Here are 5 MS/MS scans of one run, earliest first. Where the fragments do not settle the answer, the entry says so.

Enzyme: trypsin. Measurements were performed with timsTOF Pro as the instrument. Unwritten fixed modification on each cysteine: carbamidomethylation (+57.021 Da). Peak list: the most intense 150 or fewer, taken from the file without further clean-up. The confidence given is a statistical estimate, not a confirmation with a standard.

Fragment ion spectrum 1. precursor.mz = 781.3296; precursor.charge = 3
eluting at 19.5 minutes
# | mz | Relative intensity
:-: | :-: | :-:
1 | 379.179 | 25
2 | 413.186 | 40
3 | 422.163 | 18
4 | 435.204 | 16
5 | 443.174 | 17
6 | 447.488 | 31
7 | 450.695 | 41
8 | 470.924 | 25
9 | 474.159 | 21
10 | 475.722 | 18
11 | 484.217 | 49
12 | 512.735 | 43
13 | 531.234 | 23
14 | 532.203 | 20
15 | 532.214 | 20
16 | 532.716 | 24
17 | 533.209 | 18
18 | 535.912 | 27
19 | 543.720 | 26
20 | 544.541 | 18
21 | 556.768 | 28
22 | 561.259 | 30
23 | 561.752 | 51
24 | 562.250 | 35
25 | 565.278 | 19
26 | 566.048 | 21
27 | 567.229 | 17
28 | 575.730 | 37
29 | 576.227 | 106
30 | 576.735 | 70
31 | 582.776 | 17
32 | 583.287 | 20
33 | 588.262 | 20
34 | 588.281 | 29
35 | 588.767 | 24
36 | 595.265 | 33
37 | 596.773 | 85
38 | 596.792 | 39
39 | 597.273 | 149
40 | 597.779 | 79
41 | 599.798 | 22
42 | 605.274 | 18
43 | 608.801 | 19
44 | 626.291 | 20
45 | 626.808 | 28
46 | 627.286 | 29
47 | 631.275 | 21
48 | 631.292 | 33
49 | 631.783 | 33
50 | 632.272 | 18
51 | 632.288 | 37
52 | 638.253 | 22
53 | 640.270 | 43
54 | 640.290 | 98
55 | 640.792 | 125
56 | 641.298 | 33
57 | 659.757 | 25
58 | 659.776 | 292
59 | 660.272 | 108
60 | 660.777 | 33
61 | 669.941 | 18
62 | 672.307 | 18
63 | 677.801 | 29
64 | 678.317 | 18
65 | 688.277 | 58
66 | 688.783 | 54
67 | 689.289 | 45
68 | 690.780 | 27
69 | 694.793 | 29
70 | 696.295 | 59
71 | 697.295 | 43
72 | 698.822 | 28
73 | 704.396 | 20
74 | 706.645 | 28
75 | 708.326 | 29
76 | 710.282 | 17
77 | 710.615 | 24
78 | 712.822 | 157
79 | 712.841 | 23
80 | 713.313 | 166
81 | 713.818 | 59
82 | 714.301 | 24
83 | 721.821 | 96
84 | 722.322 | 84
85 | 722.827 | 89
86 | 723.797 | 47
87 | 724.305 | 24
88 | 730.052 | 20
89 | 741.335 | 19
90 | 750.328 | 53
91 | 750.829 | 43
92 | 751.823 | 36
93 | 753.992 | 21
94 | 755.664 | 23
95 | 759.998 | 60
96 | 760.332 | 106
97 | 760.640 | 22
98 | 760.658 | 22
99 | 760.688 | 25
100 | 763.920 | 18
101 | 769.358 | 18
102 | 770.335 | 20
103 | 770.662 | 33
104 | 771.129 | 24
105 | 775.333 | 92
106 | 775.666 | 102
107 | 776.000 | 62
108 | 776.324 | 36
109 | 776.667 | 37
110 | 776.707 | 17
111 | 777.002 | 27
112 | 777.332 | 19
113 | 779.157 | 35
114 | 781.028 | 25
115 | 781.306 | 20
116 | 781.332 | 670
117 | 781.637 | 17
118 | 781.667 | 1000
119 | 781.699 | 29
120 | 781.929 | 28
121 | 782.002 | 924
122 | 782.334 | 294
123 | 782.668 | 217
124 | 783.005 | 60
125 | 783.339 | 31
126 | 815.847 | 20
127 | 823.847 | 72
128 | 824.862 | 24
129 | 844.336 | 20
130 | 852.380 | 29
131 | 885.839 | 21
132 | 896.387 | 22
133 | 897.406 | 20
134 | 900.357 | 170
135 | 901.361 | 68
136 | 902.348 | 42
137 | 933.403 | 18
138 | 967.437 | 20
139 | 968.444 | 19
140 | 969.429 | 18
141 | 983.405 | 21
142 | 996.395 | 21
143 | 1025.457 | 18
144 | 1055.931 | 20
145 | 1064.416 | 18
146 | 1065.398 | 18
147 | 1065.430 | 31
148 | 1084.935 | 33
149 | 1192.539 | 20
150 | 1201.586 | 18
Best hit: TLHPDNM(ox)AAGPASYGM(diox)TDTMGR (0.40); TLHPDNM(ox)AAGPASYGMTDTM(diox)GR (0.35)
Localization is not certain.
Measured neutral mass: 2340.967 Da
Identified fragments for the leading candidate:
b7^2	413.186
y7^2	422.163
b9^2	484.217
b10^2	512.735
y9^2	532.214
y9^2 iso1	532.716
b11^2	561.259
y10^2	575.730
b12-NH3^2	588.262
b12-NH3^2 iso1	588.767
b12^2	596.773
b13-H2O^2	631.292
b13-NH3^2	631.783
b13-NH3^2 iso1	632.288
b13^2	640.290
b13^2 iso1	640.792
b13^2 iso2	641.298
y12^2	659.776
y12^2 iso1	660.272
y12^2 iso2	660.777
b6	678.317
y13^2	688.277
y13^2 iso1	688.783
y13^2 iso2	689.289
b14-H2O^2	712.822
b14-NH3^2	713.313
b14-NH3^2 iso1	713.818
b14^2	721.821
b14^2 iso1	722.322
b14^2 iso2	722.827
y14^2	723.797
y14^2 iso1	724.305
b15-H2O^2	741.335
b15^2	750.328
b15^2 iso1	750.829
prec-CH4SO^3	759.998
prec-CH4SO^3 iso1	760.332
prec-H2O^3	775.333
prec-H2O^3 iso1	775.666
prec-H2O^3 iso2	776.000
prec^3	781.332
prec^3 iso1	781.667
prec^3 iso2	782.002
prec^3 iso3	782.334
y16-H2O^2	823.847
b8	896.387
y8	900.357
y8 iso1	901.361
b9	967.437
b9 iso1	968.444
b20^2	1055.931
y20^2	1064.416
b12	1192.539

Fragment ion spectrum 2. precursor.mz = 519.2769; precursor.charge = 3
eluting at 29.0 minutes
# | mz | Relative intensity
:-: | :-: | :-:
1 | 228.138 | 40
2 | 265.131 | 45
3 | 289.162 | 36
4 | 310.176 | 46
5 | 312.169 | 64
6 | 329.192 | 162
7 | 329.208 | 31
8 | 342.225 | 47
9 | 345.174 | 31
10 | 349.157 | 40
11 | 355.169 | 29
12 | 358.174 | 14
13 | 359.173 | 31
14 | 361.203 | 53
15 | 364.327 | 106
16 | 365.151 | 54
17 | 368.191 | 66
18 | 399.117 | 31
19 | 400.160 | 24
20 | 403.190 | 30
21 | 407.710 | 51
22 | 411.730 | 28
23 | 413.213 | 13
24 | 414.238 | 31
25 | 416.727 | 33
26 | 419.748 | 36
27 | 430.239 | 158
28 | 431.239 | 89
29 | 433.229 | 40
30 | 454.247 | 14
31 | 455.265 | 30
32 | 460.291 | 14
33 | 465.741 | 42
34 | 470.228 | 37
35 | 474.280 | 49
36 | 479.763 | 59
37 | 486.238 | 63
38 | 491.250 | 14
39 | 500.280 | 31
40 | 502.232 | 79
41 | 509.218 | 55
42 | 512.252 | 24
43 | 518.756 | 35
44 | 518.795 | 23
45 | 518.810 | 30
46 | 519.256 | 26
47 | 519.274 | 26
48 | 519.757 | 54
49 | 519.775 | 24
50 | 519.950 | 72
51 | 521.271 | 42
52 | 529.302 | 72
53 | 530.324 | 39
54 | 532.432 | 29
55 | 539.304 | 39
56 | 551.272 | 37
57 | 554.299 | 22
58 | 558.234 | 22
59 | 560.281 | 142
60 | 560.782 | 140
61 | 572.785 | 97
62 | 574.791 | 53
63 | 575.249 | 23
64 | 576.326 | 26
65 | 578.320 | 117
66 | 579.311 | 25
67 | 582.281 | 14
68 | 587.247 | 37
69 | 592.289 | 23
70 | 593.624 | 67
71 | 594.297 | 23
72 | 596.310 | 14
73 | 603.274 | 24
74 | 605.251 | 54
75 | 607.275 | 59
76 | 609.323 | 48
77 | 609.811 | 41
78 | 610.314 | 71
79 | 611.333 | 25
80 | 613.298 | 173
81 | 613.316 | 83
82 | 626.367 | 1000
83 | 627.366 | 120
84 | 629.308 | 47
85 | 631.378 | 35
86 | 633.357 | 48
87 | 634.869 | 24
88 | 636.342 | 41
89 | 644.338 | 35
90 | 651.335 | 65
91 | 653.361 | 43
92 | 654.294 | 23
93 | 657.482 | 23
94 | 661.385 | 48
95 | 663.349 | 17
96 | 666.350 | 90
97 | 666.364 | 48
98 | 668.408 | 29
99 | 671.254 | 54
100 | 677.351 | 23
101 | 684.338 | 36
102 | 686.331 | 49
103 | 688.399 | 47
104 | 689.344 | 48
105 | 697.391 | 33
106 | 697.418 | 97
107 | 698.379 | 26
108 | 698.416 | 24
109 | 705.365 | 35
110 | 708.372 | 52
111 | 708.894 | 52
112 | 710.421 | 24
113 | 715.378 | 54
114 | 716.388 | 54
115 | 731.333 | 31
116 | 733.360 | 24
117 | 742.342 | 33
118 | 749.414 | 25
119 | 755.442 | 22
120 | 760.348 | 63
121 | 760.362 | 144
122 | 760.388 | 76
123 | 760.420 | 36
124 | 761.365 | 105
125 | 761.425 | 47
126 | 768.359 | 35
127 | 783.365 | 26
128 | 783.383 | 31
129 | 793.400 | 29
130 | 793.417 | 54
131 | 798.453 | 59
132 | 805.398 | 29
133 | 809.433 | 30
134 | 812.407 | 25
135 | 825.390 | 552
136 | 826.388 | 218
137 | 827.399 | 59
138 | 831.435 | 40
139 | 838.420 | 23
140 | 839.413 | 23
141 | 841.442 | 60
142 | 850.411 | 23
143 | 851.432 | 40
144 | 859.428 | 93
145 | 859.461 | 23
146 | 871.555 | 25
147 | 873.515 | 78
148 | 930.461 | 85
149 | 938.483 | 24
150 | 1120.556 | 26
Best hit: GKGAP(ox)EGFVAPVTPGR (0.35)
Measured neutral mass: 1554.809 Da
Identified fragments:
y3-NH3	312.169
y3	329.192
y4-NH3	413.213
y4	430.239
y4 iso1	431.239
b10^2	465.741
prec^3	519.274
y5	529.302
y6-NH3	609.323
b7	613.298
y12-NH3^2	613.316
y6	626.367
y6 iso1	627.366
y14-NH3^2	677.351
y7	697.391
b8-H2O	742.342
b8	760.362
b8 iso1	761.365
a9	831.435
b9	859.428
b10	930.461

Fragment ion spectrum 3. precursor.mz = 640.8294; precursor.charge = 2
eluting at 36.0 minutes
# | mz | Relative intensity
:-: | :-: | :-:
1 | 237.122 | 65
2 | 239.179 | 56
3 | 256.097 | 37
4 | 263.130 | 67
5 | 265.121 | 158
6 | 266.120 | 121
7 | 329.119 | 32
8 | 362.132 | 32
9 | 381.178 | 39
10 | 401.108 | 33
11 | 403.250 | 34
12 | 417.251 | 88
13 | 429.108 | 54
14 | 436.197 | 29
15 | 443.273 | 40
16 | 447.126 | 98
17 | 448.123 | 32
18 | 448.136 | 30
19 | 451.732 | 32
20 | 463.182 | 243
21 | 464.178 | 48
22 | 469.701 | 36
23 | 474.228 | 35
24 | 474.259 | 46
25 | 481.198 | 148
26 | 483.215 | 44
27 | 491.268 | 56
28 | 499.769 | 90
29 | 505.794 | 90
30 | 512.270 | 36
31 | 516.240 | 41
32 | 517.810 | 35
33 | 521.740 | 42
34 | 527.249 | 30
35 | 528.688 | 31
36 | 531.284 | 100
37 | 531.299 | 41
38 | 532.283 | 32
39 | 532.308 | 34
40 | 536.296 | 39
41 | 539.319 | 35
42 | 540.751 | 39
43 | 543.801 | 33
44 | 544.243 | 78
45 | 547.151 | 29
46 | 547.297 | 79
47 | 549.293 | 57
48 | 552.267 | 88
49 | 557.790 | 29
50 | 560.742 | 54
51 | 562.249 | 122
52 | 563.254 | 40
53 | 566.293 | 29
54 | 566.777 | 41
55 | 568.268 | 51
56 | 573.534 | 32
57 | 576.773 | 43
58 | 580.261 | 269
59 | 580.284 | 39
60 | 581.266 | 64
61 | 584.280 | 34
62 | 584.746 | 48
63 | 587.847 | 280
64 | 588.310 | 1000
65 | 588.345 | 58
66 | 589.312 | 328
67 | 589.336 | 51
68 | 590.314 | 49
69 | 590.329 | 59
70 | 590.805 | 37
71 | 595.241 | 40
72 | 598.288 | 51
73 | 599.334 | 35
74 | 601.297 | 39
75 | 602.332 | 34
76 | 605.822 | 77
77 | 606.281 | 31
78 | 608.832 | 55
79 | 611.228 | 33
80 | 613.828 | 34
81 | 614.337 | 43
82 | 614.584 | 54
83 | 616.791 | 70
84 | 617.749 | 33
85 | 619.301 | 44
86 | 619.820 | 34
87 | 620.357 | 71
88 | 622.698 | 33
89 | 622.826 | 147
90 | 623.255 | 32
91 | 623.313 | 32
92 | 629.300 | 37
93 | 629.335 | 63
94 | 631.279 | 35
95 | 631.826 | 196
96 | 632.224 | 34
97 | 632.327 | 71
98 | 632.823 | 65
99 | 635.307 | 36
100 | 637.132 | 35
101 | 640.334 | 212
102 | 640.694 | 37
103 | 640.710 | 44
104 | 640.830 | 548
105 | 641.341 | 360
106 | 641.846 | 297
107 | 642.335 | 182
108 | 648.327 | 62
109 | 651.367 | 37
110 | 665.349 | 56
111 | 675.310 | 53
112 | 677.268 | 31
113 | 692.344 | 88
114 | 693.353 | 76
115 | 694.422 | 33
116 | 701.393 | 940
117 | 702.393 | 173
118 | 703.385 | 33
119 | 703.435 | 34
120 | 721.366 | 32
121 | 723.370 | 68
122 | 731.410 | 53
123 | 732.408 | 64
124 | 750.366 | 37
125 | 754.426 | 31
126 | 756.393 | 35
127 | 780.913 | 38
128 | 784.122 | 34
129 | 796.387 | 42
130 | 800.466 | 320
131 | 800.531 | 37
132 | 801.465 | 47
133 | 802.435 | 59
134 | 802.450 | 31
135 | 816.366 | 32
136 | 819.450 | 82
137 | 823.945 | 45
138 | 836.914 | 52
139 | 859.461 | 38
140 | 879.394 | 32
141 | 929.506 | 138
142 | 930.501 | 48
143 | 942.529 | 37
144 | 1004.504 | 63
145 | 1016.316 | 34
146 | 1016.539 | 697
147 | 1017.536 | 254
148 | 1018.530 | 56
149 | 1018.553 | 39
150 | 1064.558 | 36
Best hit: TYSEVIGNIQ(deam)R (0.90); TYSEVIGN(deam)IQR (0.05)
Localization is not certain.
Matched intensity: 49%; Measured neutral mass: 1279.644 Da
Identified fragments for the leading candidate:
a2	237.122
b2	265.121
y3	417.251
b4-H2O	463.182
b4	481.198
y9-H2O^2	499.769
y4	531.284
y4 iso1	532.283
a5	552.267
b5-H2O	562.249
b5-H2O iso1	563.254
b5	580.261
b5 iso1	581.266
y5	588.310
y5 iso1	589.312
y5 iso2	590.314
prec-H2O^2	631.826
prec-H2O^2 iso1	632.327
prec-H2O^2 iso2	632.823
prec^2	640.830
y6	701.393
y6 iso1	702.393
b7	750.366
y7	800.466
y7 iso1	801.465
y8	929.506
y9	1016.539
y9 iso1	1017.536

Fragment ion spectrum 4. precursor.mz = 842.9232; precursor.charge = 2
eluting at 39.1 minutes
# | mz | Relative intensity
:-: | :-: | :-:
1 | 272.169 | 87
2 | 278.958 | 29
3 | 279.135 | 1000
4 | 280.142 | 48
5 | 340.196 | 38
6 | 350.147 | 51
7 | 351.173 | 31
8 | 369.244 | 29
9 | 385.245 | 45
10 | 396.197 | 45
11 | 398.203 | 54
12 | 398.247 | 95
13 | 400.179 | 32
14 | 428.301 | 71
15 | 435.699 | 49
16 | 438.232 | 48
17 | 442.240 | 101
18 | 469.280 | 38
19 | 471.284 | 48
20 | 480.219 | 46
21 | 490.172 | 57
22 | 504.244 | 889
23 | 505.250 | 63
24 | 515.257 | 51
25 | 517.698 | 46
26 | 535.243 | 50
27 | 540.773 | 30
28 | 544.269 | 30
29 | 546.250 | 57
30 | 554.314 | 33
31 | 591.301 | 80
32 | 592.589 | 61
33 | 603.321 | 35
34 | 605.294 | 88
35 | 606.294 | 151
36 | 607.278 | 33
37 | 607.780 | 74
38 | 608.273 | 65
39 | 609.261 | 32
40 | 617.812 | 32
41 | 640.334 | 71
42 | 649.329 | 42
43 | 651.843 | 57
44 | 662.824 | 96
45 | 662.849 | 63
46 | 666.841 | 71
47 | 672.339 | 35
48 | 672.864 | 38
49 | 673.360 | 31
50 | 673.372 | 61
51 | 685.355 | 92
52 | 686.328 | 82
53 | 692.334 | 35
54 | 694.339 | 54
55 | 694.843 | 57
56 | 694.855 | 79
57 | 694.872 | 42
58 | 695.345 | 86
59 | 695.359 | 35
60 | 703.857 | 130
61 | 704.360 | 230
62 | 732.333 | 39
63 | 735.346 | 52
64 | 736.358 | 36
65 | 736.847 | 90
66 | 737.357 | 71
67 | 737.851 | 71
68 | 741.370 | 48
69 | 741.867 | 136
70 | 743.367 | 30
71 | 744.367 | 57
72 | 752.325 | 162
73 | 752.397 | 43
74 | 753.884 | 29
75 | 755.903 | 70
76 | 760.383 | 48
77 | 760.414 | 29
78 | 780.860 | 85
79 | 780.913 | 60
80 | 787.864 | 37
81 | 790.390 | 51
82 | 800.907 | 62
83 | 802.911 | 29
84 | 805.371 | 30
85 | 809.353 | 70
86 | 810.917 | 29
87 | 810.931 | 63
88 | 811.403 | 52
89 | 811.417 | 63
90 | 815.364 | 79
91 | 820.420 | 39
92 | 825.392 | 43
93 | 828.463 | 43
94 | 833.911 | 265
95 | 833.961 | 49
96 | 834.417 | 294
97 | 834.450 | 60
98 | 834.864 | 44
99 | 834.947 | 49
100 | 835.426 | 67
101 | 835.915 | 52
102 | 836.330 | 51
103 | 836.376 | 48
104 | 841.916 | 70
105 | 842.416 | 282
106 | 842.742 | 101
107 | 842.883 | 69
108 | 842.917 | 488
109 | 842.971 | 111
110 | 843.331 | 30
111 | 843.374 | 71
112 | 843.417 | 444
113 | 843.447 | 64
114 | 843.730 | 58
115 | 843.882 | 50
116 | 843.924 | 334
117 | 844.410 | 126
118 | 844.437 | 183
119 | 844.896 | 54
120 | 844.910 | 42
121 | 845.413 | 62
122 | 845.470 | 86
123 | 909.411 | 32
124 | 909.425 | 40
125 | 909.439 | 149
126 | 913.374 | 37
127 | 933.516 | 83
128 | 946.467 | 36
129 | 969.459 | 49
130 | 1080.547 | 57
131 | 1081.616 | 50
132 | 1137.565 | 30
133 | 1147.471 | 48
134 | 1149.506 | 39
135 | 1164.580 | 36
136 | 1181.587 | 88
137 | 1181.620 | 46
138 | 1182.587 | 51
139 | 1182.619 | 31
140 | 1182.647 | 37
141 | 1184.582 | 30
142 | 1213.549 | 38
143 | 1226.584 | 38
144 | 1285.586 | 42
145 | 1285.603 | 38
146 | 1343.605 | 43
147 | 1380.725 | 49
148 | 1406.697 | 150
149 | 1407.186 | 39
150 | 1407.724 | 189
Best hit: VIEIQHNVM(ox)TPQPY (0.99)
Matched intensity: 36%; Measured neutral mass: 1683.832 Da; Cleavage: one end was not made by the enzyme
Identified fragments:
y2	279.135
y4	504.244
y4 iso1	505.250
b9^2	540.773
b10^2	591.301
y5	605.294
y10-NH3^2	607.278
b12-H2O^2	694.855
b12-NH3^2	695.345
b12-H2O^2 iso1	695.359
b12^2	703.857
y12^2	736.847
b13-H2O^2	743.367
y6	752.325
b13^2	752.397
prec-CH4SO^2	810.917
prec-H2O^2	833.911
prec-H2O^2 iso1	834.417
b7	834.450
prec^2	842.917
b8	933.516
b9	1080.547
b10-NH3	1164.580
b10	1181.587
b10 iso1	1182.587
y10-NH3	1213.549
b12	1406.697

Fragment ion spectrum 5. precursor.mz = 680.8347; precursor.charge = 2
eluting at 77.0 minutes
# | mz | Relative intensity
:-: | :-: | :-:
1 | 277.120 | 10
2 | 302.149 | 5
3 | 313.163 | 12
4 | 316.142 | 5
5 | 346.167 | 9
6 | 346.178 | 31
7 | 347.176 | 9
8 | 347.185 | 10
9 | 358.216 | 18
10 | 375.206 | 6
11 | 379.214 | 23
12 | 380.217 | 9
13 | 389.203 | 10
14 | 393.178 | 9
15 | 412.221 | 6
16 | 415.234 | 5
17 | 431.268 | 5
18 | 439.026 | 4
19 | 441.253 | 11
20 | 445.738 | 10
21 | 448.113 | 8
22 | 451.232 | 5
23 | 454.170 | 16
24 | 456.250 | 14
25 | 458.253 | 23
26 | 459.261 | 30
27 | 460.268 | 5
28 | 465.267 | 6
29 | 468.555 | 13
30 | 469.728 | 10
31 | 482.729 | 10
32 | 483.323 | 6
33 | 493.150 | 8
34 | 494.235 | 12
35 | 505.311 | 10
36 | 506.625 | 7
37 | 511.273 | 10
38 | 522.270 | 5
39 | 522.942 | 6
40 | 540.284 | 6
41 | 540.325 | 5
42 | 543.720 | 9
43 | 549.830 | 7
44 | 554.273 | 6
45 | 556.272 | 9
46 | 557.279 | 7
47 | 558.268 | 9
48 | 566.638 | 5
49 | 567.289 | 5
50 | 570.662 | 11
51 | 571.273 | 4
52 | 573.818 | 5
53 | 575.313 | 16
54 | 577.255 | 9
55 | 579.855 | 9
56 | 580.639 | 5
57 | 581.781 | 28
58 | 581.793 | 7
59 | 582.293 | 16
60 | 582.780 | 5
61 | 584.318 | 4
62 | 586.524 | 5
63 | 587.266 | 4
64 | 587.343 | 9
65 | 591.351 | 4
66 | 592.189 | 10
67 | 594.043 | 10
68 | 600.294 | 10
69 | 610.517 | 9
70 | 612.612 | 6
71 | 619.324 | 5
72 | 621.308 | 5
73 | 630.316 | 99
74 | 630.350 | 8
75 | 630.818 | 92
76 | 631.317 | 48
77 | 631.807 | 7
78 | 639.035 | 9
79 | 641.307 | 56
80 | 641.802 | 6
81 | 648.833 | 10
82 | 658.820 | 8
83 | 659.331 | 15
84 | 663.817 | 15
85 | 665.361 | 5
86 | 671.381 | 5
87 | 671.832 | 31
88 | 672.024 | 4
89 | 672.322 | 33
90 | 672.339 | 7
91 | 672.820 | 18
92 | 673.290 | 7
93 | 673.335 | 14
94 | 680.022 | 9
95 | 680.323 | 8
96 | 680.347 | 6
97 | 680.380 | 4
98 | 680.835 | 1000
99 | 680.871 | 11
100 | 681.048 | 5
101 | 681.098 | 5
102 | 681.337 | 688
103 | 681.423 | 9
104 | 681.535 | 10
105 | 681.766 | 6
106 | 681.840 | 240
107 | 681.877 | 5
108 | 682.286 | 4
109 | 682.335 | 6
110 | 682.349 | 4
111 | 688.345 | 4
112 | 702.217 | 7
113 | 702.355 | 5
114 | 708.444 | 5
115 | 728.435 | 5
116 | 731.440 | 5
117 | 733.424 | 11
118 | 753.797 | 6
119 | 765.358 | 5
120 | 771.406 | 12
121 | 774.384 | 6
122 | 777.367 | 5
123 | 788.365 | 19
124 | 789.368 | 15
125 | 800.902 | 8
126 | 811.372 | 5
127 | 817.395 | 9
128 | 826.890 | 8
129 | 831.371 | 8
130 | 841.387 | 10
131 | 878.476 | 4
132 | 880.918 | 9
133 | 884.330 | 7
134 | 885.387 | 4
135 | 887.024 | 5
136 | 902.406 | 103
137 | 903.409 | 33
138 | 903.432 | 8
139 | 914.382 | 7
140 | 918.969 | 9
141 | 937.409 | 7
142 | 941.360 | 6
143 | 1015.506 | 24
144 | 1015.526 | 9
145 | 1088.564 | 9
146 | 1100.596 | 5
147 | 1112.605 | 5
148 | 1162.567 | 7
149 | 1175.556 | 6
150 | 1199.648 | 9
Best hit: VP(ox)FVNFFDGFR (0.60)
Measured neutral mass: 1359.655 Da
Identified fragments:
y3	379.214
y3 iso1	380.217
a4	431.268
b4-H2O	441.253
b4	459.261
b4 iso1	460.268
y4	494.235
b5-NH3	556.272
int. P(ox)FVNF	621.308
y5	641.307
prec-H2O^2	671.832
prec-NH3^2	672.322
prec-H2O^2 iso1	672.339
prec-NH3^2 iso1	672.820
prec^2	680.835
b6-H2O	702.355
y6	788.365
y6 iso1	789.368
y7-NH3	885.387
y7	902.406
y7 iso1	903.409